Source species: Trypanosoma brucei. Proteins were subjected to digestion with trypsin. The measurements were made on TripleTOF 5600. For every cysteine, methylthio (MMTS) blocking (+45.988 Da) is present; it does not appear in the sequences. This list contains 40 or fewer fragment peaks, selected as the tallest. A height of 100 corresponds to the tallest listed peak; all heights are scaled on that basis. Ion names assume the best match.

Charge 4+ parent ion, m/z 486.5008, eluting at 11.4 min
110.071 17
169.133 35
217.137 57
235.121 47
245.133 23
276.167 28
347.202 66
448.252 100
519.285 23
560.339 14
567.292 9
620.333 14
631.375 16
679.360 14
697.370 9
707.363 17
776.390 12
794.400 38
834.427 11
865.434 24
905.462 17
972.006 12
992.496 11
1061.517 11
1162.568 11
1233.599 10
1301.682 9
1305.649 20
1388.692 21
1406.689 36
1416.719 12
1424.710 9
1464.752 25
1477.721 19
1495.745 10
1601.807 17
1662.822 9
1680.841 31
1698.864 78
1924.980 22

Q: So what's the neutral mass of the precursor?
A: Mass (neutral) 1941.974 Da, computed as (m/z − 1.00728) × 4.

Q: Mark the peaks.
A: 276.167 = y2 | 347.202 = y3 | 448.252 = y4 | 519.285 = y5 | 620.333 = y6 | 707.363 = y7 | 794.400 = y8 | 865.434 = y9 | 1301.682 = y13 | 1464.752 = y14 | 1601.807 = y15 | 1698.864 = y16 | 245.133 = b2 | 1424.710 = b13 | 1495.745 = b14 | 834.427 = b16²⁺ | 776.390 = y8-H2O | 1680.841 = y16-H2O | 1305.649 = b12-H2O | 1406.689 = b13-H2O | 1477.721 = b14-H2O | 217.137 = a2 | 235.121 = internal-PH | 697.370 = internal-PHYVVT | 110.071 = H immonium

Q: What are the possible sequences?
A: LMPHYVVTHASSTATATR (99%)